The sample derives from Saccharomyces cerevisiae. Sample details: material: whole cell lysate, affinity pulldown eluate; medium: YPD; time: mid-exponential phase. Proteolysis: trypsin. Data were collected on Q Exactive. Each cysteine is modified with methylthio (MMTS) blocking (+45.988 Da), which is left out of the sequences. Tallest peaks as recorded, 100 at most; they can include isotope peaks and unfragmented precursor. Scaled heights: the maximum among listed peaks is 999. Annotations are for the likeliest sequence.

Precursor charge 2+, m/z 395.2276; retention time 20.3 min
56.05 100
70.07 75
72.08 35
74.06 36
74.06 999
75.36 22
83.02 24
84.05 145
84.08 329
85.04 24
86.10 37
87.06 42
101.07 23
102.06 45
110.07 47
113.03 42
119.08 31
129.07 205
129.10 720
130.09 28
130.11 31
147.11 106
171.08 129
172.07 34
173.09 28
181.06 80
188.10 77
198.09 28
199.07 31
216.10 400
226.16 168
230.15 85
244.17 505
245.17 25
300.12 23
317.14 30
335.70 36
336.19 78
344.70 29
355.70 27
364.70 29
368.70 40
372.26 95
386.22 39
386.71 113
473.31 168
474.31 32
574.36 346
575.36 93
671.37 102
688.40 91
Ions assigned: y1 +K (147.11), y2 +P (244.17), y3 +K (372.26), y4 +T (473.31), y5 +T (574.36), y6 +N (688.40), y6^2 (344.70), b2 +TN (216.10), b3 +T (317.14), y1-H2O (129.10), y1-NH3 (130.09), y2-H2O (226.16), y6-NH3 (671.37), y6-H2O^2 (335.70), y6-NH3^2 (336.19), b2-H2O (198.09), b2-NH3 (199.07), b3-NH3 (300.12), a1 (74.06), a2 (188.10), precursor-H2O^2 (386.22), precursor-NH3^2 (386.71), int TK (230.15), P immonium (70.07), K-NH3 immonium (84.08), N immonium (87.06), y1-H2O iso1 (130.11), y2 iso1 (245.17), y4 iso1 (474.31), y5 iso1 (575.36)
Proposed peptide: TNTTKPK
P(correct): 99%
PTMs: none
Precursor mass error: +1.8 ppm
Matched intensity: 81%
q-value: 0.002
Precursor neutral mass: 788.441 Da
Termini: one end was not made by the enzyme
Order taken from the database: none